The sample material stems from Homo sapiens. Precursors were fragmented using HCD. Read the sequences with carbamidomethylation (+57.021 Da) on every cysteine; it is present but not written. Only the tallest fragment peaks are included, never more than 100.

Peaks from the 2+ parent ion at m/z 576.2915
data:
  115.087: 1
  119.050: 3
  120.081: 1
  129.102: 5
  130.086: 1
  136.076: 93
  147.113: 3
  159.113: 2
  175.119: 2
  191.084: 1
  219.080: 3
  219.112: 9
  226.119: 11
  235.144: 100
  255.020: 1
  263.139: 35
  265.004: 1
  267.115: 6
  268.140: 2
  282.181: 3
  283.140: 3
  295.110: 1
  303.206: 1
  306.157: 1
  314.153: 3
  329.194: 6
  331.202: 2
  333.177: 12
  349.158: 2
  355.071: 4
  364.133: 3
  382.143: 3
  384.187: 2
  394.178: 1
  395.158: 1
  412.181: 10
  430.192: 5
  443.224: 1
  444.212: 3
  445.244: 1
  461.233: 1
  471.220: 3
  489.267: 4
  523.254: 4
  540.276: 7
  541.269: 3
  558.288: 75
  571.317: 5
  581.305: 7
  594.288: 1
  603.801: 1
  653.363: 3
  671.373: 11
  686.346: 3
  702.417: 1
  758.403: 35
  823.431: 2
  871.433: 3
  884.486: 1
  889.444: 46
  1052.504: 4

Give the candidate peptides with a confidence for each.
#1 VYMSLPQGEK: almost certain

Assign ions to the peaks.
y1-H2O (129.102), y1-NH3 (130.086), imm(Y) (136.076), y1 (147.113), MS-CO internal (191.084), MS internal (219.080), PQ internal (226.119), a2 (235.144), b2 (263.139), YM-CO internal (267.115), PQG internal (283.140), YM internal (295.110), y3 (333.177), YMS-H2O internal (364.133), YMS internal (382.143), b3 (394.178), PQGE internal (412.181), y4-H2O (443.224), y4-NH3 (444.212), y4 (461.233), y5-H2O (540.276), y5 (558.288), y6-H2O (653.363), y6 (671.373), y7 (758.403), y8-H2O (871.433), y8 (889.444), y9 (1052.504)